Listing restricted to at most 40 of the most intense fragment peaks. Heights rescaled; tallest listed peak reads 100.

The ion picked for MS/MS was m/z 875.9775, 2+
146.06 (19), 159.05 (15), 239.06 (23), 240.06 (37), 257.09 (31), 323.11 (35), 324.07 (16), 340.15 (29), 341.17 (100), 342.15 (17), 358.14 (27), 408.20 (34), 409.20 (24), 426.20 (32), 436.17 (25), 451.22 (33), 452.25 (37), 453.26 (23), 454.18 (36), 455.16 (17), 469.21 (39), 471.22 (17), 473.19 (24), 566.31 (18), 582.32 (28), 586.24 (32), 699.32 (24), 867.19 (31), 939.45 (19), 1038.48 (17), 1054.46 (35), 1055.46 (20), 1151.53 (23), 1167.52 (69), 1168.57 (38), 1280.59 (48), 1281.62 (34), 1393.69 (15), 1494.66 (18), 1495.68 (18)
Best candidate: QQTIILDDELIQWK[Label:13C(6)15N(2)] (confident, 99%)
Mods: a heavy SILAC label on K14 | Formula: C73[13C]6H127N17[15N]2O25 | Mass error: +0.7 ppm | Bond coverage: 9 of 13 | Observed mass: 1749.940 Da | Stretches of unproven order: D8-L10, W13-K14
Ion assignments: [(159.05, "Imm-W"), (239.06, "b2-H2O"), (240.06, "b2-NH3"), (257.09, "b2"), (323.11, "y2-H2O"), (340.15, "b3-H2O"), (341.17, "y2"), (358.14, "b3"), (451.22, "y3-H2O"), (452.25, "y3-NH3"), (454.18, "b4-NH3"), (469.21, "y3"), (471.22, "b4"), (566.31, "b5-H2O"), (582.32, "y4"), (867.19, "precursor-H2O(2+)"), (939.45, "y7"), (1038.48, "b9-H2O"), (1054.46, "y8"), (1055.46, "y8+i"), (1151.53, "b10-H2O"), (1167.52, "y9"), (1168.57, "y9+i"), (1280.59, "y10"), (1281.62, "y10+i"), (1393.69, "y11"), (1494.66, "y12"), (1495.68, "y12+i")]

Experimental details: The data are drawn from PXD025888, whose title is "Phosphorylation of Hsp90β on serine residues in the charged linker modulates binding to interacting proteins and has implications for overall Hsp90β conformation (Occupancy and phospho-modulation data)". Biological source: Homo sapiens. Recorded on Orbitrap Fusion. Fragment tolerance: 0.5 m/z.